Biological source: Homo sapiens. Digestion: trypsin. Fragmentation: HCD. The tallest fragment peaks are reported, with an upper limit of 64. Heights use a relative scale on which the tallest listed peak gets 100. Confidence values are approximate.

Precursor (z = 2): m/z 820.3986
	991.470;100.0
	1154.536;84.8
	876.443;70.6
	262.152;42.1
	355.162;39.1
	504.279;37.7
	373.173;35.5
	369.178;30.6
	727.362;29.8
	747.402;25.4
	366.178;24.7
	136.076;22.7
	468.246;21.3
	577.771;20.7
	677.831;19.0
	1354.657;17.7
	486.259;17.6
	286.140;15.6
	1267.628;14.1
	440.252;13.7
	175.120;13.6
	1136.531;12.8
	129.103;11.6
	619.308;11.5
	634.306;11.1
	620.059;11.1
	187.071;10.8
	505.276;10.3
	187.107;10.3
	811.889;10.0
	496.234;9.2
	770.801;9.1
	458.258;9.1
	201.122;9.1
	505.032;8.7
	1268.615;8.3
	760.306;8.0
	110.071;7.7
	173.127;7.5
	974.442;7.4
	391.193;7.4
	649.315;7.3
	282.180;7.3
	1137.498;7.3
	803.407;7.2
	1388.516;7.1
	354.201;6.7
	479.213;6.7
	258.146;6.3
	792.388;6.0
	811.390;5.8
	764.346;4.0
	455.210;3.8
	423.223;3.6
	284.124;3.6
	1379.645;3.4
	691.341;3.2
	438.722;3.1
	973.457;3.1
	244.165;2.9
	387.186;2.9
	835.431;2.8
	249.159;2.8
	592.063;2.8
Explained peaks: {"y1 +R": 175.12, "y2 +S": 262.15, "y3 +E": 391.19, "y4 +I": 504.28, "y5 +D": 619.31, "y6 +K": 747.40, "y7 +E": 876.44, "y7(2+)": 438.72, "y8 +N(+0.98)": 991.47, "y8(2+)": 496.23, "y9 +Y": 1154.54, "y9(2+)": 577.77, "y10 +L": 1267.63, "y10(2+)": 634.31, "y11 +S": 1354.66, "y11(2+)": 677.83, "y12(2+) +V": 727.36, "b2 +AD": 187.07, "b3 +V": 286.14, "b4 +S": 373.17, "b5 +L": 486.26, "b6 +Y": 649.32, "b7 +N(+0.98)": 764.35, "b10 +EKD": 1136.53, "y8-H2O": 973.46, "y8-NH3": 974.44, "y9-NH3": 1137.50, "b4-H2O": 355.16, "b5-H2O": 468.25, "a3": 258.15, "parent-H2O(2+)": 811.39, "parent-NH3(2+)": 811.89, "int. SL-CO": 173.13, "int. VS": 187.11, "int. SL": 201.12, "int. SLYN(+0.98)": 479.21, "immonium Y": 136.08}
Ranked matches:
* ADVSLYN(+0.98)EKDIESR (prob. 0.99)
Mods: deamidation on N7
Chemical formula: C69H110N18O28
Monoisotopic mass: 1638.7737 Da
Precursor error: +5.5 ppm
Share of listed intensity explained: 78%
Protein match: Disintegrin and metalloproteinase domain-containing protein 2 (ADAM2, Q99965)
Protein positions: 148-161
Residues the ladder does not order: A1-D2